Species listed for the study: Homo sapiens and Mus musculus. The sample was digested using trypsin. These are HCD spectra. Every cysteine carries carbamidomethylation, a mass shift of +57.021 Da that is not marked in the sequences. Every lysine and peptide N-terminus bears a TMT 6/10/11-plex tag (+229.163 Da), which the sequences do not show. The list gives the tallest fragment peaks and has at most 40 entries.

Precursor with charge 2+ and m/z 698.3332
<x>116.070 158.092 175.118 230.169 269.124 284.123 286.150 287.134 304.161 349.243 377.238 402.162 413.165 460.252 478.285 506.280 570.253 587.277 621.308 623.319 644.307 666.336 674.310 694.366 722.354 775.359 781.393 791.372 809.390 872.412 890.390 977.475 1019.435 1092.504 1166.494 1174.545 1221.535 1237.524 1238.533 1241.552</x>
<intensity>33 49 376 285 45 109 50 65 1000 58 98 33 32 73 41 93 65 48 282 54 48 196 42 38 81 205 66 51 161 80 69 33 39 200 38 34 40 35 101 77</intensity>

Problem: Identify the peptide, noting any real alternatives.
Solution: FEDTSPADER
P(correct): 99%
Also possible: none in contention

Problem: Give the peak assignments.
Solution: 158.092 [y1-NH3]; 175.118 [y1]; 230.169 [intact tag]; 284.123 [internal PAD]; 286.150 [y2-H2O]; 287.134 [y2-NH3]; 304.161 [y2]; 349.243 [a1]; 377.238 [b1]; 402.162 [y3-NH3]; 413.165 [internal PADE]; 478.285 [a2]; 506.280 [b2]; 570.253 [y5-NH3]; 587.277 [y5]; 621.308 [b3]; 674.310 [y6]; 722.354 [b4]; 775.359 [y7]; 781.393 [a5]; 791.372 [b5-H2O]; 809.390 [b5]; 890.390 [y8]; 977.475 [b7]; 1019.435 [y9]; 1092.504 [b8]; 1221.535 [b9]

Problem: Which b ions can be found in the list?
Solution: b1, b2, b3, b4, b5, b7, b8 and b9.

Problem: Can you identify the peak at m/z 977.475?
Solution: Peak at m/z 977.475, assigned b7: the first 7 residues (FEDTSPA), charge 1+.